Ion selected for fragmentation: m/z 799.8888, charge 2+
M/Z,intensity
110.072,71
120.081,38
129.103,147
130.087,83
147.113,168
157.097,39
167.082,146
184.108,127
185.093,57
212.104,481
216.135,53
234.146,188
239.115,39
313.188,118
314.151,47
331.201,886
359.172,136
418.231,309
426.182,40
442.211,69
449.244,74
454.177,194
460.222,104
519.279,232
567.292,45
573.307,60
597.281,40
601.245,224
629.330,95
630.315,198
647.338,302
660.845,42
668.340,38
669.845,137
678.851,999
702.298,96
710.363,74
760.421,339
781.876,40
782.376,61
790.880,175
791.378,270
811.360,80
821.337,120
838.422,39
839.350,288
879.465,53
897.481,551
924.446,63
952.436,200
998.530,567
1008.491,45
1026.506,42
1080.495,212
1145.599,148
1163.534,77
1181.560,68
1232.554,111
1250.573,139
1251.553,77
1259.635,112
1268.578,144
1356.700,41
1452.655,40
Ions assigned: 147.11: y1 +K | 234.15: y2 +S | 331.20: y3 +P | 418.23: y4 +S | 519.28: y5 +T | 647.34: y6 +Q | 760.42: y7 +I | 897.48: y8 +H | 449.24: y8 2+ | 998.53: y9 +T | 1145.60: y10 +F | 573.31: y10 2+ | 1259.64: y11 +N | 1356.70: y12 +P | 678.85: y12 2+ | 454.18: b4 | 601.25: b5 +F | 702.30: b6 +T | 839.35: b7 +H | 952.44: b8 +I | 1080.50: b9 +Q | 1268.58: b11 +TS | 1452.66: b13 +PS | 129.10: y1-H2O | 130.09: y1-NH3 | 216.14: y2-H2O | 313.19: y3-H2O | 629.33: y6-H2O | 879.47: y8-H2O | 669.85: y12-H2O 2+ | 821.34: b7-H2O | 1163.53: b10-H2O | 1250.57: b11-H2O | 1251.55: b11-NH3 | 426.18: a4 | 811.36: a7 | 924.45: a8 | 790.88: parent-H2O 2+ | 791.38: parent-NH3 2+ | 157.10: internal SP-CO | 167.08: internal SP-H2O | 184.11: internal PN-CO | 185.09: internal SP | 212.10: internal PN | 239.12: internal TH | 359.17: internal PNF | 460.22: internal PNFT | 597.28: internal PNFTH | 710.36: internal PNFTHI | 110.07: immonium H | 120.08: immonium F
Match: [Gln->pyro-Glu]-QMPNFTHIQTSPSK
Estimated confidence: near certain, 99%
Alternatives: -
Share of listed intensity explained: 92%; From protein: Serine/threonine-protein phosphatase with EF-hands 1 (PPEF1, O14829); Protein's organism: Homo sapiens; Stretches of unproven order: Q1-M2

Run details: The biological source of the sample is Homo sapiens. Peptides were produced with trypsin as the protease. Fragmentation was carried out by HCD.